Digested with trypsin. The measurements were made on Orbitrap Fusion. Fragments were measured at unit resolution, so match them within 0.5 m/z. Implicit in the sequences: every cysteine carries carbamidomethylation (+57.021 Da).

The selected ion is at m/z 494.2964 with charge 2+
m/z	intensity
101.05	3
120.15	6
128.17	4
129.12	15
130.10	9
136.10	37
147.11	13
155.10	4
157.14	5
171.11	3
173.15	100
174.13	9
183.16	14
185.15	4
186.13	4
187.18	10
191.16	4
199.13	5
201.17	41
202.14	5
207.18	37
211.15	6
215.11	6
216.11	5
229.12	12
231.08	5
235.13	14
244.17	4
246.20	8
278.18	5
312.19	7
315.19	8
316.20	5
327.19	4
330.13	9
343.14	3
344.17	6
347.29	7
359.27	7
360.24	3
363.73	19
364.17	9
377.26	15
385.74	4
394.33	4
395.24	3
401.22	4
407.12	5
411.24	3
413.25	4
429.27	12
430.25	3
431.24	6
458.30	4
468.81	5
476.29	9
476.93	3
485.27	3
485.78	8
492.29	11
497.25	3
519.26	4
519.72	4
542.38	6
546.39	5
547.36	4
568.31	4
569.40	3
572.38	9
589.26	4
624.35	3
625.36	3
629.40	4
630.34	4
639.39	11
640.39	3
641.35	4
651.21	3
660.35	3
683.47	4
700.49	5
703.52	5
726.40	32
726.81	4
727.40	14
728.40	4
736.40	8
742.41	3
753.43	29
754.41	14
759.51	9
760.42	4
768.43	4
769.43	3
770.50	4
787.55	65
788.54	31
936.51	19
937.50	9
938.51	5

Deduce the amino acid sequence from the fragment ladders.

The 2+ precursor ion, m/z 494.2964, has neutral mass 986.578 Da.

y-ion ladder, read starting at the C-terminus, from H2O plus a proton (19.018):
y1 147.11: +128.09 = K/Q
y2 246.20: +99.09 = V
y3 359.27: +113.07 = L/I
y4 458.30: +99.03 = V
y5 572.38: +114.08 = N
y6 700.49: +128.11 = K/Q
y7 787.55: +87.06 = S
Taking the last y ion from MH+ leaves 200.04 = a gap (could be A + E, or L/I + S, or T + V, in either order)

b series | from N-terminus | start H+ (1.007):
b2 201.17: +200.16 = a gap (could be A + E, or L/I + S, or T + V, in either order)
b(n) 629.40: +428.23 = a gap (residues unknown)
b(n) 742.41: +113.01 = L/I
Mass difference, last b ion to MH+ minus H2O: 227.16 = a gap (could be A + R, or K/Q + V, or L/I + N, in either order)

What the steps support is [gap 200.16]S(K/Q)NVLV(K/Q); they leave the rest open. L = Leu or Ile.

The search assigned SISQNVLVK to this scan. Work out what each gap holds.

Gap 200.16 -> SI (200.116)
The peptide's calculated mass is 986.576 Da.

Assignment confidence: high
Assignments:
* 147.11 = y1
* 246.20 = y2
* 359.27 = y3
* 458.30 = y4
* 572.38 = y5
* 700.49 = y6
* 787.55 = y7
* 201.17 = b2
* 629.40 = b6
* 742.41 = b7
* 129.12 = y1-H2O
* 229.12 = y2-NH3
* 683.47 = y6-NH3
* 770.50 = y7-NH3
* 183.16 = b2-H2O
* 173.15 = a2
* 788.54 = y7 M+1